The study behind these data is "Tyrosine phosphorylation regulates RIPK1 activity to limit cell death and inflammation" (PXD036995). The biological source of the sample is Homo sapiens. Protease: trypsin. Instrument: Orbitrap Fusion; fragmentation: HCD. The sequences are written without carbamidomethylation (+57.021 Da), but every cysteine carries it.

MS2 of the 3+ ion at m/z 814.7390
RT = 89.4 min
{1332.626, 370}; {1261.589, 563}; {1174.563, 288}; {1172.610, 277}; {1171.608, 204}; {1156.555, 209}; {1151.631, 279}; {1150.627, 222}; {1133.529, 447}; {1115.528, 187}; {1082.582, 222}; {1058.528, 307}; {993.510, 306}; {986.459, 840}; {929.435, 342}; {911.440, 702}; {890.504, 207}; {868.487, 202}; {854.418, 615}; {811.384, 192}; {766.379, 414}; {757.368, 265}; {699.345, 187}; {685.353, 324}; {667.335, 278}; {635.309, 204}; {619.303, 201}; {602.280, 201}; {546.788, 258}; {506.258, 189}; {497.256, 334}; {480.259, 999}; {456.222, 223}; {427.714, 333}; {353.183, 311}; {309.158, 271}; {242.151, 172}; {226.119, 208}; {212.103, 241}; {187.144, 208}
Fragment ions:
619.303 → y5+
766.379 → y6+
929.435 → y7+
986.459 → y8+
1133.529 → y9+
1261.589 → y11+
1332.626 → y12+
242.151 → b2+
685.353 → b6+
602.280 → y5-NH3+
456.222 → y7-H2O++
1115.528 → y9-H2O+
353.183 → b3-NH3+
993.510 → b9-H2O+
226.119 → int(PQ)
Sequences that fit: {"QLQLSDPQTVAGAFGYFQQDTK": "probable"}
Modifications: none | Formula: C109H164N28O36 | Precursor error: +3.6 ppm | Explained intensity: 40% | Bonds covered: 9 of 21 | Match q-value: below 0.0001 | Source protein: Lysophospholipid acyltransferase LPCAT4 (LPCAT4, Q643R3) | Location: 363-384 | Species: Homo sapiens